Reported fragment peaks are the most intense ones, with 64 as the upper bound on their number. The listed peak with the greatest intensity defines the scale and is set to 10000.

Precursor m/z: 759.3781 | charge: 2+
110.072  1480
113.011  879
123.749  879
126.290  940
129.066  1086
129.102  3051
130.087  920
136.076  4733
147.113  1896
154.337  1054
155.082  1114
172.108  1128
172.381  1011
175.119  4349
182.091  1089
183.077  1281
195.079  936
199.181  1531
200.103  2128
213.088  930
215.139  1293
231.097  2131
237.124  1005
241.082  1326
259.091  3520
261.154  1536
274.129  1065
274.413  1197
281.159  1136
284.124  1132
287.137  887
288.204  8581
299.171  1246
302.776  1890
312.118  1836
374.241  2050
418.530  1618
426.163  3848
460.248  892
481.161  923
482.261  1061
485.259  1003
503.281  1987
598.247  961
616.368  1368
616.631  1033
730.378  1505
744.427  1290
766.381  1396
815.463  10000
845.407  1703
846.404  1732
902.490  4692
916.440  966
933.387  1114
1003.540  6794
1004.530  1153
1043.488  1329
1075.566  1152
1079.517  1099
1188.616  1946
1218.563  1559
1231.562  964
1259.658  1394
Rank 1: EEAGGATSAQIELNK, 99%
PTMs: none; Intensity explained: 48%; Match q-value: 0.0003; Measured neutral mass: 1516.742 Da; Peptide ends: one end was not made by the enzyme
Fragment matches: 129.066 is int. AG, 129.102 is y1-H2O, 130.087 is y1-NH3, 147.113 is y1, 172.108 is int. AQ-CO, 200.103 is int. AQ, 231.097 is a2, 241.082 is b2-H2O, 259.091 is b2, 261.154 is y2, 287.137 is int. SAQ, 312.118 is b3-H2O, 374.241 is y3, 426.163 is b5-H2O, 503.281 is y4, 598.247 is b7-H2O, 616.368 is y5, 744.427 is y6, 815.463 is y7, 902.490 is y8, 1003.540 is y9, 1188.616 is y12, 1259.658 is y13

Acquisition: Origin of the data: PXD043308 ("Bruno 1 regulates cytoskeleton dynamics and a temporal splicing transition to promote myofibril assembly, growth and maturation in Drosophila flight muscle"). Origin (species): Drosophila melanogaster. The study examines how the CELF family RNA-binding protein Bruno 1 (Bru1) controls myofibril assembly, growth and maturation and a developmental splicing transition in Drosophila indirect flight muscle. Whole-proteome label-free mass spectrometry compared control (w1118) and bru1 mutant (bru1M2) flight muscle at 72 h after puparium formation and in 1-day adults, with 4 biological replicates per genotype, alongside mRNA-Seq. Recorded for this sample: material: flight muscle. Enzyme: trypsin. Fragmentation was carried out by HCD, with Q Exactive HF as the instrument.